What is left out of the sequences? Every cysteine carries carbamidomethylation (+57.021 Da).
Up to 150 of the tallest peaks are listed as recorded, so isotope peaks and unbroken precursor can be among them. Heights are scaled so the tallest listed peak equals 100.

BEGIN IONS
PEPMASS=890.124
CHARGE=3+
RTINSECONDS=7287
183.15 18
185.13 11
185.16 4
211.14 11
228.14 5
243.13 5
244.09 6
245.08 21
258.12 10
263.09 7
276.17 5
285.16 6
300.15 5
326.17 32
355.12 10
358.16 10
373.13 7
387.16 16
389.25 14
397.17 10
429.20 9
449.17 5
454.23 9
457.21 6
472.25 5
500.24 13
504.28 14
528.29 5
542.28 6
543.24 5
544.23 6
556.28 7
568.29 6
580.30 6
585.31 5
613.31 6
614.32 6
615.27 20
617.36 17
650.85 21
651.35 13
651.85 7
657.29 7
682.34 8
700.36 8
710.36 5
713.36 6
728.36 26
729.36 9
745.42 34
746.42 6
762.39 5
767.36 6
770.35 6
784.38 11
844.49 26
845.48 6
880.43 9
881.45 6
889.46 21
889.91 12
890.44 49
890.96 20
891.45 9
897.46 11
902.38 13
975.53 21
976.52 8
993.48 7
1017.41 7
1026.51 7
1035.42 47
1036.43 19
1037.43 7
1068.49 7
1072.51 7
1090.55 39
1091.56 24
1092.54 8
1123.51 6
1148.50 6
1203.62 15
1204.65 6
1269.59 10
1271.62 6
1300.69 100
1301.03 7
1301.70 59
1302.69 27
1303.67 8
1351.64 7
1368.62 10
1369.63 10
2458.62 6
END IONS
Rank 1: AIEDALNGIEQDVPIDMVQIDLTR - firm
Modified residues: none; Calculated mass: 2667.3425 Da; Explained intensity: 56%; Backbone bonds with an ion: 18 of 23; Measured neutral mass: 2667.350 Da; Residues whose order the peaks leave open: A1-I2, E3-D4, N7-G8, Q11-D12, T23-R24
Marked peaks: 276.17 is y2+ +TR, 389.25 is y3+ +L, 504.28 is y4+ +D, 617.36 is y5+ +I, 745.42 is y6+ +Q, 844.49 is y7+ +V, 975.53 is y8+ +M, 1090.55 is y9+ +D, 1203.62 is y10+ +I, 1300.69 is y11+ +P, 650.85 is y11++, 185.13 is b2+ +AI, 429.20 is b4+ +ED, 500.24 is b5+ +A, 613.31 is b6+ +L, 784.38 is b8+ +NG, 897.46 is b9+ +I, 1026.51 is b10+ +E, 1269.59 is b12+ +QD, 767.36 is b8-NH3+, 880.43 is b9-NH3+, 1351.64 is b13-NH3+, 183.15 is internal-PI-CO, 211.14 is internal-PI, 228.14 is internal-LN, 243.13 is internal-IE, 244.09 is internal-QD, 245.08 is internal-ED, 285.16 is internal-LNG, 326.17 is internal-PID, 355.12 is internal-EQD-H2O, 358.16 is internal-IED, 373.13 is internal-EQD, 457.21 is internal-PIDM, 556.28 is internal-PIDMV, 651.35 is y11++ isotope, 651.85 is y11++ 2nd isotope, 1091.56 is y9+ isotope, 1301.70 is y11+ isotope, 1302.69 is y11+ 2nd isotope

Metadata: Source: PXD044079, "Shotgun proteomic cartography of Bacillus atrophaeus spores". The sample was obtained from Bacillus atrophaeus ATCC 9372. Experimental condition: strain: ATCC 9372; material: spores; extract: SDS-PAGE single band, trypsin digest. The protein sample was treated with trypsin for digestion. The instrument was Q Exactive HF.